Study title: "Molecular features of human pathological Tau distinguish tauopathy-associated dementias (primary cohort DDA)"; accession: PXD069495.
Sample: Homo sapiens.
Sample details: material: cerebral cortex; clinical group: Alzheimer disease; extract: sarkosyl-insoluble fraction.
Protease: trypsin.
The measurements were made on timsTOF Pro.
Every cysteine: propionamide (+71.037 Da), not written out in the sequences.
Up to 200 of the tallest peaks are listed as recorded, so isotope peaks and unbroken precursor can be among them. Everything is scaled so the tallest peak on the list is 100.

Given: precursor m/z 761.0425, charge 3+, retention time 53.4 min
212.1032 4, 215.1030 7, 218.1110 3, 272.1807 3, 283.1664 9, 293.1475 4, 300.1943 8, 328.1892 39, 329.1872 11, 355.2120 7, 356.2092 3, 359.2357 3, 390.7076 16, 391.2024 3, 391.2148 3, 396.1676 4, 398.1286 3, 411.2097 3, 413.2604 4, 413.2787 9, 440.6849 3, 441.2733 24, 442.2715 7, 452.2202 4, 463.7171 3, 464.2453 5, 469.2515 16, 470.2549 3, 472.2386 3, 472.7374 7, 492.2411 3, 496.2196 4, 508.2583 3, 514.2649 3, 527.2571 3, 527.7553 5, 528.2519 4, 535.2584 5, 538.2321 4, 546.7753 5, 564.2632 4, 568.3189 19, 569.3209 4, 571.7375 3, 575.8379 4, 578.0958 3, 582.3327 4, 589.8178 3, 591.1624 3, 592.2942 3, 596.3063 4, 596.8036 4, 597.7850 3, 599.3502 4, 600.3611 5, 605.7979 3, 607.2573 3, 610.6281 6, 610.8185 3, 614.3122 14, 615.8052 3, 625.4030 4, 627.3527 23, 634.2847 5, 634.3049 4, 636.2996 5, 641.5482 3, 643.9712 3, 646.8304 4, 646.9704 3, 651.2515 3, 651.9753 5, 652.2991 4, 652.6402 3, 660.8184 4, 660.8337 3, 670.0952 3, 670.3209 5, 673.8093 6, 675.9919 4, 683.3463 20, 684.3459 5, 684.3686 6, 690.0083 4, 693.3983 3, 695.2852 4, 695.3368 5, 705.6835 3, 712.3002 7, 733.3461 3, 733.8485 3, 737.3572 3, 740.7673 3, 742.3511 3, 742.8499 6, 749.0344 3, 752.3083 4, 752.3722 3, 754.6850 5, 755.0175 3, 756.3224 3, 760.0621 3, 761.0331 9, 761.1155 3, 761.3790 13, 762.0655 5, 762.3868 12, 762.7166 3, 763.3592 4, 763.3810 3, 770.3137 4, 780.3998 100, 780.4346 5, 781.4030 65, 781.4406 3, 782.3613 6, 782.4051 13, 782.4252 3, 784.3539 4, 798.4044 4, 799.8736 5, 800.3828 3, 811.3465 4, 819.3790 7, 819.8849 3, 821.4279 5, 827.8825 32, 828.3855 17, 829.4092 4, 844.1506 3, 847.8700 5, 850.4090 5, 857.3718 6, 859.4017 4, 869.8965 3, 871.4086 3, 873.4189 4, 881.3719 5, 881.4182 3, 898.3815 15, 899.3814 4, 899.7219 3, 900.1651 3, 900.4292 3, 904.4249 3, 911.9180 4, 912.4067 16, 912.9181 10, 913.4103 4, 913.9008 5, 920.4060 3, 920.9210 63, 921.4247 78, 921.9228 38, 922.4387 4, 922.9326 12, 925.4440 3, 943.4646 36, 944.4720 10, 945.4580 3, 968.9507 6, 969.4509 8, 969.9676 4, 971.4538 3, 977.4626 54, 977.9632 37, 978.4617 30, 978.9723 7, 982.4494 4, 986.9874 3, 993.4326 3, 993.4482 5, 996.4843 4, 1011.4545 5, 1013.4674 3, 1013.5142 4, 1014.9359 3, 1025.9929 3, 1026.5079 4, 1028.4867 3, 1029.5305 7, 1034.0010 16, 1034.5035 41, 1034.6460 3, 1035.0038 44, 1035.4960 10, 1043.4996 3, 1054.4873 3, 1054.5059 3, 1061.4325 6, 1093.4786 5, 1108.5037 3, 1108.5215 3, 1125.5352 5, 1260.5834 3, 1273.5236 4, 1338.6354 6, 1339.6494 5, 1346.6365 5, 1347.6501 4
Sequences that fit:
1. N[+0.9840]VIIWGNHSSTQYPDVNHAK, 98%
Mods: deamidation on N1; Molecular formula: C101H149N29O32; Calculated monoisotopic mass: 2280.0923 Da; Precursor error: +5.8 ppm; Organism: Homo sapiens; Observed mass: 2280.106 Da; Order not fixed by the main ion series: N1-V2, S9-T11, H18-K20
Fragment assignments: [(215.1030, "b2"), (300.1943, "a3"), (328.1892, "b3"), (355.2120, "y3"), (390.7076, "y7^2"), (413.2787, "a4"), (441.2733, "b4"), (452.2202, "y4-NH3"), (463.7171, "y8-NH3^2"), (469.2515, "y4"), (470.2549, "y4 M+1"), (472.2386, "y8^2"), (527.2571, "y9-H2O^2"), (527.7553, "y9-NH3^2"), (528.2519, "y9-NH3^2 M+1"), (568.3189, "y5"), (569.3209, "y5 M+1"), (605.7979, "b11^2"), (627.3527, "b5"), (651.9753, "y17^3"), (660.8184, "b12-H2O^2"), (673.8093, "y12^2"), (683.3463, "y6"), (684.3459, "y6 M+1"), (684.3686, "b6"), (733.3461, "y13-H2O^2"), (733.8485, "y13-H2O^2 M+1"), (742.3511, "y13^2"), (742.8499, "b13-NH3^2"), (761.0331, "precursor^3"), (763.3592, "y7-NH3"), (780.3998, "y7"), (781.4030, "y7 M+1"), (782.4051, "y7 M+2"), (798.4044, "b7"), (799.8736, "b14^2"), (819.3790, "y15-NH3^2"), (819.8849, "y15-NH3^2 M+1"), (827.8825, "y15^2"), (828.3855, "y15^2 M+1"), (911.9180, "y16-H2O^2"), (912.4067, "y16-NH3^2"), (920.9210, "y16^2"), (921.4247, "y16^2 M+1"), (921.9228, "y16^2 M+2"), (925.4440, "y8-H2O"), (943.4646, "y8"), (944.4720, "y8 M+1"), (968.9507, "y17-NH3^2"), (969.4509, "y17-NH3^2 M+1"), (977.4626, "y17^2"), (977.9632, "y17^2 M+1"), (978.4617, "y17^2 M+2"), (1034.0010, "y18^2"), (1054.4873, "y9-NH3"), (1338.6354, "b12"), (1339.6494, "b12 M+1"), (1346.6365, "y12"), (1347.6501, "y12 M+1")]